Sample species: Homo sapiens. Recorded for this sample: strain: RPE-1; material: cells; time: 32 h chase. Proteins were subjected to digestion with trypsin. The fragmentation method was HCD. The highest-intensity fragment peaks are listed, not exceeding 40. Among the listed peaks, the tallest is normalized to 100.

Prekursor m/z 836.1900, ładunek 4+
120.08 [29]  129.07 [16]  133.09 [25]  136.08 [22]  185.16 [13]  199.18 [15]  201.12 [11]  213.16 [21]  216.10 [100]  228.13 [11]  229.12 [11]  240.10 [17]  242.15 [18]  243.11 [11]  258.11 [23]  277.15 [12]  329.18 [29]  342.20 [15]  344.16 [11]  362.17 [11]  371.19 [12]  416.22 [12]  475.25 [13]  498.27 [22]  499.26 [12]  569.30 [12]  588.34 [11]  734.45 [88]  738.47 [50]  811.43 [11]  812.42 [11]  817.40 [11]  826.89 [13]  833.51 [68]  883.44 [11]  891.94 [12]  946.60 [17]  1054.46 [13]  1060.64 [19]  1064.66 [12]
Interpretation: TNLSTVSDC[+57.0215]VHQVVELLQ[+0.9840]EQNIVPYTIIK
P(correct): 40%
Close rivals: TNLSTVSDC[+57.0215]VHQVVELLQEQ[+0.9840]NIVPYTIIK (confidence 25%); TNLSTVSDC[+57.0215]VHQVVELLQEQNIVPYTIIK at M+1 (confidence 15%); TNLSTVSDC[+57.0215]VHQ[+0.9840]VVELLQEQNIVPYTIIK (confidence 10%)
Taxon: Homo sapiens
Assigned peaks (first sequence): 136.08 is imm. Y, 185.16 is IV-CO internal, 201.12 is LS internal, 213.16 is IV internal, 216.10 is b2, 228.13 is NL internal, 229.12 is VE internal, 240.10 is EQ-H2O internal, 243.11 is QN internal, 258.11 is EQ internal, 329.18 is b3, 342.20 is VEL internal, 344.16 is PYT-H2O internal, 362.17 is PYT internal, 416.22 is b4, 475.25 is PYTI internal, 588.34 is PYTII internal, 734.45 is y6, 833.51 is y7, 891.94 is b16^2, 946.60 is y8, 1060.64 is y9